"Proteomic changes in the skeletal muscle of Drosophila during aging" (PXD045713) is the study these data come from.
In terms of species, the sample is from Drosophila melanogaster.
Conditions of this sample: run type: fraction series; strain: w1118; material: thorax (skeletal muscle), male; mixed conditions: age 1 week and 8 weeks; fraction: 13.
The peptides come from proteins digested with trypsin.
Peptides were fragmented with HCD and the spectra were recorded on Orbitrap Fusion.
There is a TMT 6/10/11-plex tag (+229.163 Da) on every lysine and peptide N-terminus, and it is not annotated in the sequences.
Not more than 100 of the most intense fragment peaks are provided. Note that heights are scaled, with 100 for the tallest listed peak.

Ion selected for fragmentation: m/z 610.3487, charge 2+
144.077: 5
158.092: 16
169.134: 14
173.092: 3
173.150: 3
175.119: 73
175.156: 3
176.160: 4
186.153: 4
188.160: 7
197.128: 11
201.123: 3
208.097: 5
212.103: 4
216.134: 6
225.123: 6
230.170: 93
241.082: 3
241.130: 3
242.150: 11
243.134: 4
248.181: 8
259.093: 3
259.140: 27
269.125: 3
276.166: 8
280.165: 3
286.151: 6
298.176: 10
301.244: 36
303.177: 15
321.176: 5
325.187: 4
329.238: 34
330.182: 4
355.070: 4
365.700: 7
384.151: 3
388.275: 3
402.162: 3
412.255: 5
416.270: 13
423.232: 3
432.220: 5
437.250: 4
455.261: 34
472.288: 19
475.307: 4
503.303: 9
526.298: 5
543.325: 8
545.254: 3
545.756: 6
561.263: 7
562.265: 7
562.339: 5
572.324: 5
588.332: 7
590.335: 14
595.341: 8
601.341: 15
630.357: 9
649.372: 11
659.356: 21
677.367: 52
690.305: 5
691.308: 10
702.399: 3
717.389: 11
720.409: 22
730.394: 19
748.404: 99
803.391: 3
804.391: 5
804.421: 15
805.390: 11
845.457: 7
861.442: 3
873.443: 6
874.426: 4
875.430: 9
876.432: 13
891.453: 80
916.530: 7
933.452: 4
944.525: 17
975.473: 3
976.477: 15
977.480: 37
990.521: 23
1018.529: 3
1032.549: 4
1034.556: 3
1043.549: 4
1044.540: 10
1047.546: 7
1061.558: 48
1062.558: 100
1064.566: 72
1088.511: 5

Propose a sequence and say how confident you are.
VSSSSAPVTR, probability 0.99

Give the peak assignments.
{"y1 +R": 175.119, "y2 +T": 276.166, "y4 +PV": 472.288, "y5 +A": 543.325, "y6 +S": 630.357, "y7 +S": 717.389, "y8 +S": 804.421, "y9 +S": 891.453, "b1 +V": 329.238, "b2 +S": 416.270, "b3 +S": 503.303, "b4 +S": 590.335, "b5 +S": 677.367, "b6 +A": 748.404, "b7 +P": 845.457, "b8 +V": 944.525, "y1-NH3": 158.092, "y2-NH3": 259.140, "y4-NH3": 455.261, "y5-NH3": 526.298, "y9-H2O": 873.443, "y9-NH3": 874.426, "b4-H2O": 572.324, "b5-H2O": 659.356, "b6-H2O": 730.394, "a1": 301.244, "a2": 388.275, "a3": 475.307, "a4": 562.339, "a5": 649.372, "a6": 720.409, "a8": 916.530, "p-H2O++": 601.341, "int PV-CO": 169.134, "int PV": 197.128, "int VT": 201.123, "int PVT-H2O": 280.165, "int PVT": 298.176, "whole tag": 230.170}

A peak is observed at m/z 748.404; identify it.
m/z 748.404 represents b6, namely the first 6 residues (VSSSSA), charge 1+.

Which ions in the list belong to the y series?
y1, y2, y4, y5, y6, y7, y8 and y9.

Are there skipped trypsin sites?
None.